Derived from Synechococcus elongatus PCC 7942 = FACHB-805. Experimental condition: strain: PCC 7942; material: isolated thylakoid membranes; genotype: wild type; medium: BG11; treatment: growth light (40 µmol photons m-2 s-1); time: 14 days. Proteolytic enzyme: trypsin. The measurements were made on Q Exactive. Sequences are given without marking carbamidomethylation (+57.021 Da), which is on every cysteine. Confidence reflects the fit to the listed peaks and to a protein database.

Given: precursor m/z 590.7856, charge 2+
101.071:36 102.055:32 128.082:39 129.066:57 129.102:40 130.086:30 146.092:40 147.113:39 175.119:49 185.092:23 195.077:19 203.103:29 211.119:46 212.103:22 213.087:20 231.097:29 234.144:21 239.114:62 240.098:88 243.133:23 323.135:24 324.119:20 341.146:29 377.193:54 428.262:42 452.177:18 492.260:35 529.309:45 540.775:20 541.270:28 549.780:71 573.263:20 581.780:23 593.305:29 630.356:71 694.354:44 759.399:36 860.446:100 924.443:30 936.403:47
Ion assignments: y1 at 175.12 | y4 at 492.26 | y5 at 593.31 | y6 at 694.35 | y8 at 924.44 | y4-CH4SO at 428.26 | y5-CH4SO at 529.31 | y6-CH4SO at 630.36 | y7-CH4SO at 759.40 | y8-CH4SO at 860.45 | b2-H2O at 239.11 | b2-NH3 at 240.10 | b3-NH3 at 341.15 | a1 at 101.07 | prec-H2O++ at 581.78 | imm(E) at 102.06
First choice: QQTETTGLM(+15.99)R (confident)
PTMs: oxidation on M9
Formula: C46H81N15O19S
Precursor error: +1.1 ppm
Intensity explained: 49%
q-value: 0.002
Observed mass: 1179.557 Da
Stretches of unproven order: T3-E4, G7-M9